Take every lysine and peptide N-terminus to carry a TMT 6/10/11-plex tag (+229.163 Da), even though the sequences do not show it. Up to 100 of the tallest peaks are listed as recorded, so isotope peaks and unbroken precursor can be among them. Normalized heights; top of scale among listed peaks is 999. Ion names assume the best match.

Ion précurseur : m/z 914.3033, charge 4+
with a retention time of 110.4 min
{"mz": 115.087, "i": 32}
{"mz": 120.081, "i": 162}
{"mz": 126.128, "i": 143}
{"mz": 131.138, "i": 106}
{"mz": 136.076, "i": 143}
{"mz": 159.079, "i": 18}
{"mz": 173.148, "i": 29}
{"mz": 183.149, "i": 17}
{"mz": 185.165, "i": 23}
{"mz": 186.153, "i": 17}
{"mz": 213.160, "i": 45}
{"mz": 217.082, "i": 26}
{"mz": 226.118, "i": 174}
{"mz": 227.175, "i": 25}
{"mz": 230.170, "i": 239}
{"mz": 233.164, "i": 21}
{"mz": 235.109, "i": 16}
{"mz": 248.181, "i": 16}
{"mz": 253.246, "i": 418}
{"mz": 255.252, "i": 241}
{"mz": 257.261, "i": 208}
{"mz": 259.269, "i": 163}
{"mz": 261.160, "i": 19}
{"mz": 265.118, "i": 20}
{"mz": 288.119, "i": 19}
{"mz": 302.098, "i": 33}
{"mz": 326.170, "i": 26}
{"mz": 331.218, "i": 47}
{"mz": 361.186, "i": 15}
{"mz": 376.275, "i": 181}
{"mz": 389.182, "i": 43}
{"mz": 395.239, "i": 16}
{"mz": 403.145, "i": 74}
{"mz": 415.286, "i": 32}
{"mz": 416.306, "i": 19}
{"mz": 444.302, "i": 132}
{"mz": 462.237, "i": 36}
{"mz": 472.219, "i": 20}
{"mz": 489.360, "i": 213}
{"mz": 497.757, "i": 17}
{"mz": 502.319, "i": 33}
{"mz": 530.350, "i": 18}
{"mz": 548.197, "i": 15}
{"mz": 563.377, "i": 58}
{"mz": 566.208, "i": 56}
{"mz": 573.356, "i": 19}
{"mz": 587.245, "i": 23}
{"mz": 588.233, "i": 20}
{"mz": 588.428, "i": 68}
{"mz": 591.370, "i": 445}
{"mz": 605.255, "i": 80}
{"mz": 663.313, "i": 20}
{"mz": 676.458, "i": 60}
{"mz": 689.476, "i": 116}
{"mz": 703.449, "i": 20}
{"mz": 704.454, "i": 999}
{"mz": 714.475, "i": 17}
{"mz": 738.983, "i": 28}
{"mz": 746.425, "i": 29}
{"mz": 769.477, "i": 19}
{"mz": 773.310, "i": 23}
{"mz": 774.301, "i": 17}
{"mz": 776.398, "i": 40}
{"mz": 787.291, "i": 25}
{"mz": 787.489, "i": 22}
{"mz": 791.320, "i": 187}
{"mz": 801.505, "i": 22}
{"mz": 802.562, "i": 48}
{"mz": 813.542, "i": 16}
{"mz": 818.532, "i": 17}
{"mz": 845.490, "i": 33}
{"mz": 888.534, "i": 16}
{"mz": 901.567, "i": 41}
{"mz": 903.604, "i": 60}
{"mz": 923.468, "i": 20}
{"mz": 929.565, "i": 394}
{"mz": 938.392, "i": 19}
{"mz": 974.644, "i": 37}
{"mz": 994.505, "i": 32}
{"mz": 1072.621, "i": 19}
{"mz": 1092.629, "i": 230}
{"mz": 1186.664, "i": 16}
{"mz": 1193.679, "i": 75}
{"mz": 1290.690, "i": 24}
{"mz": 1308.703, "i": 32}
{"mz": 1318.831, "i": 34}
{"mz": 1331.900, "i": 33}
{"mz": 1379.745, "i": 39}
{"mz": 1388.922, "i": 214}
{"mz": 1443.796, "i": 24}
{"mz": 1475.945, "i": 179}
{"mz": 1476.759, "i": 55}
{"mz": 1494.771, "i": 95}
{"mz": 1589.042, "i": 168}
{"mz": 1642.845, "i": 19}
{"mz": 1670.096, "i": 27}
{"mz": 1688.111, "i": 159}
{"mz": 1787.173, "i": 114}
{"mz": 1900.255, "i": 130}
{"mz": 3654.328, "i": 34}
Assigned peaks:
| m/z | ion |
|---|---|
| 376.275 | y1 |
| 489.360 | y2 |
| 588.428 | y3 |
| 689.476 | y4 |
| 802.562 | y5 |
| 903.604 | y6 |
| 974.644 | y7 |
| 1331.900 | y8 |
| 1388.922 | y9 |
| 1475.945 | y10 |
| 1589.042 | y11 |
| 530.350 | y11^3 |
| 1688.111 | y12 |
| 563.377 | y12^3 |
| 1787.173 | y13 |
| 1900.255 | y14 |
| 331.218 | b1 |
| 444.302 | b2 |
| 591.370 | b3 |
| 704.454 | b4 |
| 801.505 | b5 |
| 929.565 | b6 |
| 1092.629 | b7 |
| 1193.679 | b8 |
| 1308.703 | b9 |
| 1379.745 | b10 |
| 1494.771 | b11 |
| 1670.096 | y12-18 |
| 573.356 | b3-18 |
| 1290.690 | b9-18 |
| 1476.759 | b11-18 |
| 416.306 | a2 |
| 676.458 | a4 |
| 901.567 | a6 |
| 185.165 | internal LV-28 |
| 213.160 | internal LV |
| 217.082 | internal TD |
| 226.118 | internal PQ |
| 227.175 | internal IL |
| 233.164 | internal LF-28 |
| 261.160 | internal LF |
| 265.118 | internal YT |
| 288.119 | internal TDA |
| 302.098 | internal DAD |
| 389.182 | internal PQY |
| 403.145 | internal TDAD |
| 415.286 | internal GK |
| 502.319 | internal SGK |
| 605.255 | internal PQYTD |
| 120.081 | imm. F |
| 136.076 | imm. Y |
| 230.170 | whole tag |
| 126.128 | tag reporter |
| 131.138 | tag reporter |
Candidates:
- TLFLPQYTDADFILVVLSGKATLTVLK (firm)
Calculated mass: 3653.1668 Da | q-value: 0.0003 | Observed mass: 3653.184 Da
Probable second peptide in the scan: LAGTSSVINNLPLDVVAATFNLQR (3+, m/z 914.85): b6 746.425, b7 845.490, b9 1072.621, b10 1186.664, y13 1443.796

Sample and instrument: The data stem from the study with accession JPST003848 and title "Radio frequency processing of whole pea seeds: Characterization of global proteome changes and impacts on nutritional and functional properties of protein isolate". The origin of the sample is Lathyrus oleraceus subsp. oleraceus. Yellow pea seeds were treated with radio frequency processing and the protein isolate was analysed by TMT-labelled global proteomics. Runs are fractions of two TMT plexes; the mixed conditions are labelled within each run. Protein isolate from pea seeds, TMT labelling, fractionation into 8 fractions per plex, LC-MS/MS on Q Exactive. Recorded for this sample: material: seed protein isolate. Enzymatic digestion was performed using trypsin. For these measurements the instrument was Q Exactive.